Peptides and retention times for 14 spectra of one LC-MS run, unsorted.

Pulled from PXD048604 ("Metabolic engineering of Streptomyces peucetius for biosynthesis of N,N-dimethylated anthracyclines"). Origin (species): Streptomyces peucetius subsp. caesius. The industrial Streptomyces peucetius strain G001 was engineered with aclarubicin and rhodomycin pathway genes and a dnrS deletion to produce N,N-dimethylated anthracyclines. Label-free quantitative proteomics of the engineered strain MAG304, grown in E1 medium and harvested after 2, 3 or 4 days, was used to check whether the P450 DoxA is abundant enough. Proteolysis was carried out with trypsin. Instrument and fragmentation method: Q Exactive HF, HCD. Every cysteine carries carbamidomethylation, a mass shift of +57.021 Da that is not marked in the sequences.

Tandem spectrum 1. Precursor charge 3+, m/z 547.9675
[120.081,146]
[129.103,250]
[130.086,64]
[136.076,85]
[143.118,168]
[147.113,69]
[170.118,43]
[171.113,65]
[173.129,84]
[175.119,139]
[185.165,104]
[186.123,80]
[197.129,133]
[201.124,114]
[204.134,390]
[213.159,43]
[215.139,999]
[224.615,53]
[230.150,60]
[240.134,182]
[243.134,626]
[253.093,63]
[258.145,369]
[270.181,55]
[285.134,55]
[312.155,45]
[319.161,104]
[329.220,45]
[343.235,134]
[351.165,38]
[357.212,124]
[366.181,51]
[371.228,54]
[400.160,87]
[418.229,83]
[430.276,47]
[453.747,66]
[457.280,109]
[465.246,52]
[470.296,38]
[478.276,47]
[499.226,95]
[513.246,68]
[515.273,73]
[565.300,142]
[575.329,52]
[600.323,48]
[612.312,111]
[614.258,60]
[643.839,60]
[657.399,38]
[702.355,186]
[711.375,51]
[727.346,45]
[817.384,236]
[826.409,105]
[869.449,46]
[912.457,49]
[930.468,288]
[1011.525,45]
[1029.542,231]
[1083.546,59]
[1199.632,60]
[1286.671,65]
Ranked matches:
  IEISGIVIDHFVDGK: almost certain
Ions assigned:
215.14,a2
243.13,b2
204.13,y2
258.15,ISG internal
930.47,y8
129.10,y1-18
817.38,y7
1029.54,y9
702.36,y6
240.13,ISG-18 internal
143.12,GI-28 internal
120.08,immonium F
565.30,y5
357.21,SGIV internal
201.12,IS internal
319.16,y3
185.17,IV-28 internal
499.23,DHFV internal
400.16,DHF internal
173.13,IS-28 internal
418.23,y4
186.12,y2-18
515.27,y9(2+)
147.11,y1
513.25,IDHF internal
1286.67,y12
171.11,GI internal
130.09,y1-17
253.09,DH internal
643.84,y12(2+)
1199.63,y11
285.13,HF internal
270.18,GIV internal
371.23,ISGI internal
465.25,VIDH internal
912.46,y8-18
600.32,y11(2+)
1011.53,y9-18
213.16,IV internal
Eluted at 58.1 min

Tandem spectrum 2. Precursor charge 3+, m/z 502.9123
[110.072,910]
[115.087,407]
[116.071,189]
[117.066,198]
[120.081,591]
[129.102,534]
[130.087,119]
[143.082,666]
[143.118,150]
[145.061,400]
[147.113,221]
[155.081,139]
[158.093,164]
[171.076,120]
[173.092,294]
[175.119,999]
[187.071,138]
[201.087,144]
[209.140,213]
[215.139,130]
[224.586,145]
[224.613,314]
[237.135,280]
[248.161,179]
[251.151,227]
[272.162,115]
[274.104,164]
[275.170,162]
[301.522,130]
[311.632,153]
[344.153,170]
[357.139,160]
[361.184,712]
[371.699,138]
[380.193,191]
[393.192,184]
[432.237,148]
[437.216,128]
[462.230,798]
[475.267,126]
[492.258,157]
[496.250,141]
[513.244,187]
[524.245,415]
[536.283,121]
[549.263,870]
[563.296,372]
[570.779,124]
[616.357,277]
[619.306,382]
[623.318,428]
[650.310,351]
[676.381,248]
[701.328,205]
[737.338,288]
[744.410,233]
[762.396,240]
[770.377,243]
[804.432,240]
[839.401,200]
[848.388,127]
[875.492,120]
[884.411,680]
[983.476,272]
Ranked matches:
  SGEIHVFSTSTGER: almost certain
Ions assigned:
175.12,y1
110.07,immonium H
549.26,y5
462.23,y4
361.18,y3
884.41,y8
120.08,immonium F
623.32,b6
524.25,b5
145.06,b2
650.31,y6
737.34,y7
237.14,HV internal
983.48,y9
770.38,b7
251.15,IH internal
209.14,HV-28 internal
839.40,b8-18
117.07,a2
380.19,EIH internal
344.15,y3-17
158.09,y1-17
274.10,b3
496.25,a5
187.07,GE internal
437.22,GEIH internal
Eluted at 31.5 min

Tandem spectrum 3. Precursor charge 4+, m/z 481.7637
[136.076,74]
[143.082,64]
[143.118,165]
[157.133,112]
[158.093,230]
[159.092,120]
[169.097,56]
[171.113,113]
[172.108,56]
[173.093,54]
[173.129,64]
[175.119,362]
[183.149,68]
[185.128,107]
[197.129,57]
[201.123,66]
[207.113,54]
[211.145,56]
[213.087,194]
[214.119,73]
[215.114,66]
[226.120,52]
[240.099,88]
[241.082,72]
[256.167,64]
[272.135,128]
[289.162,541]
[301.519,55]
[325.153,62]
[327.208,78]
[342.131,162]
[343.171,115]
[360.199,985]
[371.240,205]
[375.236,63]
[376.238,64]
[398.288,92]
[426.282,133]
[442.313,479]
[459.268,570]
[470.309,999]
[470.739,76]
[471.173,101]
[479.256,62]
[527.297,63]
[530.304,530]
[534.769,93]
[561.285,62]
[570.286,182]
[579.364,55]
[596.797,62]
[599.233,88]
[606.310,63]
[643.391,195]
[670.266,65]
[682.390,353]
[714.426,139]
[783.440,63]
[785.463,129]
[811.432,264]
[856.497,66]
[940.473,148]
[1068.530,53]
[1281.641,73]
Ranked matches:
  RLTVPDEEQAAALAVAGGR: almost certain
Ions assigned:
470.31,b4
360.20,y4
459.27,y5
289.16,y3
530.30,y6
442.31,a4
175.12,y1
682.39,b6
811.43,b7
158.09,y1-17
371.24,b3
643.39,y7
213.09,PD internal
570.29,b10(2+)
143.12,AV-28 internal
342.13,PDE internal
940.47,b8
714.43,y8
785.46,y9
272.14,y3-17
343.17,y4-17
171.11,AV internal
157.13,AL-28 internal
185.13,AL internal
471.17,PDEE internal
534.77,b9(2+)
599.23,PDEEQ internal
470.74,b8(2+)
1281.64,b12
214.12,AAA internal
215.11,y2-17
201.12,TV internal
856.50,y10
670.27,PDEEQA internal
143.08,AA internal
173.13,TV-28 internal
256.17,AAL internal
783.44,a7
561.29,b10-18(2+)
596.80,b11-18(2+)
197.13,VP internal
1068.53,b9
Eluted at 45.3 min

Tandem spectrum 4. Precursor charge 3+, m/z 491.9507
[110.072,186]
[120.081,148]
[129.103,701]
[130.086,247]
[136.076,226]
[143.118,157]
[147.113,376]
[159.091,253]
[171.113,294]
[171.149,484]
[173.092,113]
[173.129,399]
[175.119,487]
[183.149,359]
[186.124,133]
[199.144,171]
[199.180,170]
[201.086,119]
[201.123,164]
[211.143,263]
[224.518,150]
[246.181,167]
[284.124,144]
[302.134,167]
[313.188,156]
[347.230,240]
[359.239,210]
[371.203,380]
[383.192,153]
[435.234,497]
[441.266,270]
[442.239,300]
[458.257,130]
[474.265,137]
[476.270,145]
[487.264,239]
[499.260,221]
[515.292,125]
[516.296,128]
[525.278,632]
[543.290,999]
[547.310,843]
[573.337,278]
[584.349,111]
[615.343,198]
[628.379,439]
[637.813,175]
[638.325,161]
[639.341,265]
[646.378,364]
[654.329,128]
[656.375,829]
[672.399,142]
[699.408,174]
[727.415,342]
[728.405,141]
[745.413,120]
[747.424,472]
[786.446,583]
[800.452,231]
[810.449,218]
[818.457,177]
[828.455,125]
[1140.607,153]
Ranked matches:
  RVDATLATVAETVK: almost certain
Ions assigned:
543.29,b5
547.31,y5
656.38,b6
129.10,y1-18
525.28,b5-18
747.42,y7
628.38,a6
173.13,TV-28 internal
371.20,b3
147.11,y1
646.38,y6
727.42,b7
442.24,b4
171.11,VA internal
639.34,b6-17
130.09,y1-17
347.23,y3
800.45,y8-18
810.45,b8-18
818.46,y8
302.13,AET internal
246.18,y2
201.12,TV internal
143.12,VA-28 internal
120.08,b2-17(2+)
476.27,y4
284.12,AET-18 internal
458.26,y4-18
515.29,a5
828.46,b8
201.09,AE internal
173.09,AT internal
Eluted at 41.7 min

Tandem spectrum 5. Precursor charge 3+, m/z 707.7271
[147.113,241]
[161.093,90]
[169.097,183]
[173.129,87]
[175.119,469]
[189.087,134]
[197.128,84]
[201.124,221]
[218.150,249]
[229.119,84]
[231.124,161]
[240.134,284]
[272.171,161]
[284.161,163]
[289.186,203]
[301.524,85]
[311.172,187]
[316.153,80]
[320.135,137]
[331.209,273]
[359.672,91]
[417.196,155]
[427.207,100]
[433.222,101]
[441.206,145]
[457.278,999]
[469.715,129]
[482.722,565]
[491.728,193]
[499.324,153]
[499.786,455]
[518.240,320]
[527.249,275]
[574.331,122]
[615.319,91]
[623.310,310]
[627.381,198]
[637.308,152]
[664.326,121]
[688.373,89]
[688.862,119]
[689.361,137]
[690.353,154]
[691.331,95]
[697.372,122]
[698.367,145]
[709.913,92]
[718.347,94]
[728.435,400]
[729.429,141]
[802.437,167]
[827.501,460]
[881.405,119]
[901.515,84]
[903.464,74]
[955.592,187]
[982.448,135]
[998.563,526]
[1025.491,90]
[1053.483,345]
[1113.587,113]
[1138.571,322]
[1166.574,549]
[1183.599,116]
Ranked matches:
  [-17.0265]-QGHRQQYTAIKVTGIPAAAK: almost certain
Ions assigned:
457.28,y5
482.72,b8-18(2+)
1166.57,b10
827.50,y9
728.44,y8
1053.48,b9
1138.57,a10
518.24,b9-18(2+)
240.13,PAA internal
527.25,b9(2+)
218.15,y2
147.11,y1
201.12,y2-17
289.19,y3
627.38,y7
491.73,b8(2+)
955.59,y10
311.17,PAAA internal
169.10,PA internal
441.21,b7(2+)
689.36,b12-17(2+) M+1
982.45,b8
697.37,b12(2+)
688.86,b12-17(2+)
881.41,b7
718.35,b6
359.67,b6(2+)
1025.49,a9
688.37,b12-18(2+)
Eluted at 35.1 min

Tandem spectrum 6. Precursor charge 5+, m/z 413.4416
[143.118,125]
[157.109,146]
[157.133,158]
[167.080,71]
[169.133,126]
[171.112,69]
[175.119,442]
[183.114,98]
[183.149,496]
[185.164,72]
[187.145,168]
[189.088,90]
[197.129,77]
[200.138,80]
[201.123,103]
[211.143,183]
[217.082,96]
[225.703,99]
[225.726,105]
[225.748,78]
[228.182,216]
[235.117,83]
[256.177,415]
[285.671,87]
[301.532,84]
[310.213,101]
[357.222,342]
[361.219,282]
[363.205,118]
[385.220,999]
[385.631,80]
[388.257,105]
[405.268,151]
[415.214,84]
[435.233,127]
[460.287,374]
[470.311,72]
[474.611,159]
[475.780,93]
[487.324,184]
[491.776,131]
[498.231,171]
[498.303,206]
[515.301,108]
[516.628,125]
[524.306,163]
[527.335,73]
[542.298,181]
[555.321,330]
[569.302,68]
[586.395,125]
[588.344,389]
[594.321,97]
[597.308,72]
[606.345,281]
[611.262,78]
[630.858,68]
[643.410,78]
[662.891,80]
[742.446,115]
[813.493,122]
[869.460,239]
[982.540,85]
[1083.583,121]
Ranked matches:
  RVELGSPIKTLGSHQVSVR: almost certain
Ions assigned:
385.22,b3
183.15,PI-28 internal
175.12,y1
256.18,b2
588.34,y5
460.29,y4
357.22,a3
555.32,b5
361.22,y3
606.35,y11(2+)
869.46,y8
228.18,a2
498.30,b4
211.14,PI internal
542.30,y10(2+)
474.61,y13(3+)
157.11,y1-18
491.78,y9(2+)
435.23,y8(2+)
143.12,LG-28 internal
1083.58,y10
363.21,y6(2+)
285.67,y5-18(2+)
982.54,y9
662.89,y12(2+)
470.31,a4
171.11,LG internal
Eluted at 36.0 min

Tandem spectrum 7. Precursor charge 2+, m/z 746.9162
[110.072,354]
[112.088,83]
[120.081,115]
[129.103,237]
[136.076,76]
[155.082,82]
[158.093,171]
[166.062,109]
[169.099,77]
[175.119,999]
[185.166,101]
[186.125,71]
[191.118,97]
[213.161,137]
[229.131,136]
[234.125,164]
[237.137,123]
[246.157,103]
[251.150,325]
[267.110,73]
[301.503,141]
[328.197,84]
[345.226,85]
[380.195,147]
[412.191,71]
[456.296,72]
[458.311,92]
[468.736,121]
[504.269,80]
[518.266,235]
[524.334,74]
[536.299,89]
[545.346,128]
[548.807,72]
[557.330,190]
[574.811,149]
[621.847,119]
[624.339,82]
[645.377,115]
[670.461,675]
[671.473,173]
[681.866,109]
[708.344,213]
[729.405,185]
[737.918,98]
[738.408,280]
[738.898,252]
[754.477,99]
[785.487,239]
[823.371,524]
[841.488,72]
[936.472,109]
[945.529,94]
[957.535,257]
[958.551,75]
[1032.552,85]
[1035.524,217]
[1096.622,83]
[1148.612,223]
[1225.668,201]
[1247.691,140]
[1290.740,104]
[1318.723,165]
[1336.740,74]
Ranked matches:
  LHERGDDLVLVAR: almost certain
Ions assigned:
175.12,y1
670.46,y6
823.37,b7
110.07,immonium H
251.15,b2
738.41,precursor-17(2+)
957.54,y9
785.49,y7
518.27,b9(2+)
1148.61,b10
1035.52,b9
708.34,b6
1225.67,y11-17
557.33,y10(2+)
158.09,y1-17
1318.72,b12
574.81,b10(2+)
380.20,b3
1247.69,b11
213.16,LV internal
229.13,y2-17
468.74,b8(2+)
621.85,y11(2+)
936.47,b8
681.87,y12-17(2+)
246.16,y2
185.17,LV-28 internal
737.92,precursor-18(2+)
458.31,y4
536.30,b4
345.23,y3
328.20,y3-17
1096.62,y10-17
112.09,immonium R-17
624.34,b11(2+)
267.11,HE internal
548.81,y10-17(2+)
412.19,b7(2+)
Eluted at 33.1 min

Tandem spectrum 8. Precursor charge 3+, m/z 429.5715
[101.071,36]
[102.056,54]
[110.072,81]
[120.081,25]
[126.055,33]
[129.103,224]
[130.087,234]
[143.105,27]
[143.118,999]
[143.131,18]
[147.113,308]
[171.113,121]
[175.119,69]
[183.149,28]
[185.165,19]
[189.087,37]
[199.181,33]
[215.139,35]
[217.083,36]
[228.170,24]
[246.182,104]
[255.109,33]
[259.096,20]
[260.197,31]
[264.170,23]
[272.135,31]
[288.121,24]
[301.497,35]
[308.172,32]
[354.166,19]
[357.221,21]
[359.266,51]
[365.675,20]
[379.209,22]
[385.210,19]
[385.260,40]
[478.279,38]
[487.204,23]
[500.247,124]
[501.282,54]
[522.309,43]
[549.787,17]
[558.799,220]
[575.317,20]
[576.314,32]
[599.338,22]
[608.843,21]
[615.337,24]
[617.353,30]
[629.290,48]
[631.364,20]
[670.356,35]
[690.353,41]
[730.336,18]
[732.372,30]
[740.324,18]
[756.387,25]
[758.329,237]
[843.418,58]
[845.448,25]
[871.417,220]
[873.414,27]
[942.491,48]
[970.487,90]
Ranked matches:
  GLDRLDEELVK: almost certain
Ions assigned:
143.12,a2
147.11,y1
130.09,y1-17
129.10,y1-18
558.80,y9(2+)
500.25,DRLD internal
171.11,b2
246.18,y2
102.06,immonium E
501.28,y8(2+)
359.27,y3
670.36,b6
272.14,DR internal
617.35,y5
732.37,y6
845.45,y7
615.34,y10(2+)
228.17,y2-18
487.20,LDEE internal
599.34,y5-18
549.79,y9-18(2+)
Eluted at 39.3 min

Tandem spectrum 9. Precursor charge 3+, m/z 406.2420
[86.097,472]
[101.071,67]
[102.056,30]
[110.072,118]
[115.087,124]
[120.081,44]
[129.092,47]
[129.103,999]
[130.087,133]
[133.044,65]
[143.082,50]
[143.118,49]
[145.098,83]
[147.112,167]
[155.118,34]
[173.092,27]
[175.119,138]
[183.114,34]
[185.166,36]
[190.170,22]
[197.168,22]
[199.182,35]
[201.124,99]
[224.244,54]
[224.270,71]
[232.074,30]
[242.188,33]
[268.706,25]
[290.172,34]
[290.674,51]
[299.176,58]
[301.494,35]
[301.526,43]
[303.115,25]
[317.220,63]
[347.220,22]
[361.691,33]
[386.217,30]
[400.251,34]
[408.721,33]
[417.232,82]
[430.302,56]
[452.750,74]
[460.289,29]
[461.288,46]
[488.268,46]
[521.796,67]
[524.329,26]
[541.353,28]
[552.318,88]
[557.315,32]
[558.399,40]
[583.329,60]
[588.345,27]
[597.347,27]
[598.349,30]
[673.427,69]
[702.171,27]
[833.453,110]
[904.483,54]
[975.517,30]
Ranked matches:
  LKAACDKLGLK: almost certain
Ions assigned:
129.10,y1-18
86.10,immonium L/I
147.11,y1
130.09,y1-17
833.45,y7
552.32,y10(2+)
417.23,y7(2+)
452.75,y8(2+)
673.43,y6
133.04,immonium C(cam)
317.22,y3
430.30,y4
904.48,y8
488.27,y9(2+)
558.40,y5
408.72,y7-17(2+)
242.19,b2
975.52,y9
303.12,AAC internal
Eluted at 24.7 min

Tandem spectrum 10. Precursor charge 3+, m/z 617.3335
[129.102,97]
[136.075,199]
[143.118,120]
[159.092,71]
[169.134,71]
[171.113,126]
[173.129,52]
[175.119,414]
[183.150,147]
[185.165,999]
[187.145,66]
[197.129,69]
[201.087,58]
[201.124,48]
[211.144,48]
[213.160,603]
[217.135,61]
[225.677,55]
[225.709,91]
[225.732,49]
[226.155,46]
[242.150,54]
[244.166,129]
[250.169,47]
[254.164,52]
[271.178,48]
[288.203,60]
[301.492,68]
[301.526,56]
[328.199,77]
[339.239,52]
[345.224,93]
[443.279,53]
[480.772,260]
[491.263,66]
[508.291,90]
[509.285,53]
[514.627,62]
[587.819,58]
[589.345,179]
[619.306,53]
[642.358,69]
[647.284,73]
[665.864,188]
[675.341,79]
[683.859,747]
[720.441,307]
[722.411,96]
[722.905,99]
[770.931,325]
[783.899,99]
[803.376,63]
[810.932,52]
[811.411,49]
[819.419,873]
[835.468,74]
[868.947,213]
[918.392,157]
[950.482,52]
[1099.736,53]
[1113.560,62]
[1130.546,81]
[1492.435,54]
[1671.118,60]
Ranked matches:
  IVAAEPRYDDLVYGLR: almost certain
Ions assigned:
185.17,a2
819.42,y14(2+)
683.86,y11(2+)
213.16,b2
175.12,y1
720.44,y6
868.95,y15(2+)
136.08,immonium Y
171.11,VA internal
143.12,VA-28 internal
783.90,y13(2+)
345.22,y3
508.29,y4
1130.55,b10
675.34,y11-17(2+)
328.20,y3-17
835.47,y7
491.26,y4-17
1113.56,y9
288.20,y2
201.09,AE internal
242.15,VAA internal
271.18,y2-17
Eluted at 49.3 min

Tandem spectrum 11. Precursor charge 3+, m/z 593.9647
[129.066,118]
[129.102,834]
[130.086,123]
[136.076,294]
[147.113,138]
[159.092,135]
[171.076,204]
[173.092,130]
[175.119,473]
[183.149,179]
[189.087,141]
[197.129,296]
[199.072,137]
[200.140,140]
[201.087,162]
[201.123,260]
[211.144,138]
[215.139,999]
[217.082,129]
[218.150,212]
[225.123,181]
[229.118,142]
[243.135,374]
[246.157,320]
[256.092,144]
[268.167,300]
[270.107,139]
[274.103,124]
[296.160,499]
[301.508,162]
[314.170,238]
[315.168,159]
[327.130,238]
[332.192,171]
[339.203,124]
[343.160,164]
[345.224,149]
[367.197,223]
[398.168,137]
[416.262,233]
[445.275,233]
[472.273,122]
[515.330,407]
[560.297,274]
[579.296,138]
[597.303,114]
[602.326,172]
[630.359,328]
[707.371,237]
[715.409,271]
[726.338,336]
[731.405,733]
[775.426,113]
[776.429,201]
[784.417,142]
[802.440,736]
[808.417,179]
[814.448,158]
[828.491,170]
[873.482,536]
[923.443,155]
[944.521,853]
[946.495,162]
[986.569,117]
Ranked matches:
  ESAGAKAEIDTFDLNAK: almost certain
Ions assigned:
129.10,y1-18
726.34,b8-18
560.30,y5
201.12,y2-17
327.13,b4-18
707.37,y6
445.28,y4
218.15,y2
808.42,y7
332.19,y3
343.16,DLN internal
315.17,y3-17
923.44,y8
189.09,a2
200.14,y2-18
270.11,b3-18
147.11,y1
398.17,b5-18
199.07,b2-18
217.08,b2
130.09,y1-17
597.30,b7-18
Probable co-eluting peptide: ELAAATDVAGLR (2+), giving y1 175.12, b2 243.14, b3 314.17, y3 345.22, y4 416.26, y5 515.33, y6 630.36, y7 731.41, y8 802.44, y9 873.48, y10 944.52
Eluted at 39.1 min

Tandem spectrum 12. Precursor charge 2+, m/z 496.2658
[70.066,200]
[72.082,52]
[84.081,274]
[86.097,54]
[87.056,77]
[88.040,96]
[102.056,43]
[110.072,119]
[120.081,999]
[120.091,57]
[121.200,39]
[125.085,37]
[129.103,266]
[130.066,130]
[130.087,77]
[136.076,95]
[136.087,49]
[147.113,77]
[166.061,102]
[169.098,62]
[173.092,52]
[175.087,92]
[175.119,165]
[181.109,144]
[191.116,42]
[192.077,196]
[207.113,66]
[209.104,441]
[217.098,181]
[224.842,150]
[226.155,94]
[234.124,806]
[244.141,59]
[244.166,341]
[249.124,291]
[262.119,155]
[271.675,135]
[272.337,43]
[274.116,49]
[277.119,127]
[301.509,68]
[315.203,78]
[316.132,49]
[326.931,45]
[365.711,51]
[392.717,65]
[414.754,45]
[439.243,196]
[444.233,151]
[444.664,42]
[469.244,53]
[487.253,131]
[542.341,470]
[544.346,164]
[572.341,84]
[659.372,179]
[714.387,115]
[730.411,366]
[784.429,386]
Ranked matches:
  NFADKTAPK: almost certain
Ions assigned:
120.08,immonium F
234.12,a2
730.41,y7
244.17,y2
84.08,immonium K-17
129.10,y1-18
70.07,immonium P
439.24,y8(2+)
659.37,y6
544.35,y5
262.12,b2
88.04,immonium D
226.16,y2-18
315.20,y3
147.11,y1
130.09,y1-17
87.06,a1
169.10,AP internal
173.09,TA internal
365.71,y7(2+)
316.13,b3-17
Eluted at 18.1 min

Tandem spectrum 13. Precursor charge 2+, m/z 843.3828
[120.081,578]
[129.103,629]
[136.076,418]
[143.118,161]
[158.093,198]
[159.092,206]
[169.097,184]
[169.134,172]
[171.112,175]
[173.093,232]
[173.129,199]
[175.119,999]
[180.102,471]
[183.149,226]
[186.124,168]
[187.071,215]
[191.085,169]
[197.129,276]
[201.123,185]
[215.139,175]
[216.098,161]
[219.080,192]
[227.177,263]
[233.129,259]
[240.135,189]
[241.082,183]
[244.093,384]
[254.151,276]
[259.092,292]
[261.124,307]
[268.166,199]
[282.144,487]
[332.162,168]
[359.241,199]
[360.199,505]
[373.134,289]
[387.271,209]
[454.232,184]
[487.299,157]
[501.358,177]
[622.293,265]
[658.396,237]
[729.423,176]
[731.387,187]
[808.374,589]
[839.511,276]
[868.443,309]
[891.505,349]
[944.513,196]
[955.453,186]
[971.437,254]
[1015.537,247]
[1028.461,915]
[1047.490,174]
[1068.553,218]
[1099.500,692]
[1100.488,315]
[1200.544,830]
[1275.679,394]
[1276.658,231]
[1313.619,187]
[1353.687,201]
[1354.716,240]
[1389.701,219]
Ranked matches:
  GGEELTAGYWFDNAR: almost certain
Ions assigned:
175.12,y1
1028.46,y8
1200.54,y10
1099.50,y9
808.37,y6
120.08,immonium F
360.20,y3
136.08,immonium Y
244.09,b3
373.13,b4
622.29,y5
971.44,y7
159.09,immonium W
158.09,y1-17
1313.62,y11
216.10,a3
Eluted at 53.6 min

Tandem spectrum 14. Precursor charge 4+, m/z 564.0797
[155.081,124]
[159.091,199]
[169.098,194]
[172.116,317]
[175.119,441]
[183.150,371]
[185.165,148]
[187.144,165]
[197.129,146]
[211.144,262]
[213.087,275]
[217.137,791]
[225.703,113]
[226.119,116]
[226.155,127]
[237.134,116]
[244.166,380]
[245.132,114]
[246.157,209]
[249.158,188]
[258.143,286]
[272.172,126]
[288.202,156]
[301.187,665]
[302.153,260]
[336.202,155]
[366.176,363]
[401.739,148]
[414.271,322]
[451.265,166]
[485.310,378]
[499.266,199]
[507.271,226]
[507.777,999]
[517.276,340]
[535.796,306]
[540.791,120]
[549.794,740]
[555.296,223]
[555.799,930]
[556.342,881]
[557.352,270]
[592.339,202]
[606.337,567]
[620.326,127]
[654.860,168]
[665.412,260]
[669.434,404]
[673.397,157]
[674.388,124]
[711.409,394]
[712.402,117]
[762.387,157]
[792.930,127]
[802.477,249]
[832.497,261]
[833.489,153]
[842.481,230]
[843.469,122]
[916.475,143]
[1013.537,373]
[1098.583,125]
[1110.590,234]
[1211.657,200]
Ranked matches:
  LTVHPQREHIPLYIAAIGPK: almost certain
Ions assigned:
556.34,y6
549.79,b9(2+)
301.19,y3
606.34,b10(2+)
669.43,y7
711.41,b12(2+)
244.17,y2
485.31,y5
414.27,y4
832.50,y8
1211.66,b10
654.86,b11(2+)
451.27,b4
187.14,a2
197.13,b2-18
226.16,y2-18
792.93,b13(2+)
1098.58,b9
540.79,b9-18(2+)
Eluted at 45.0 min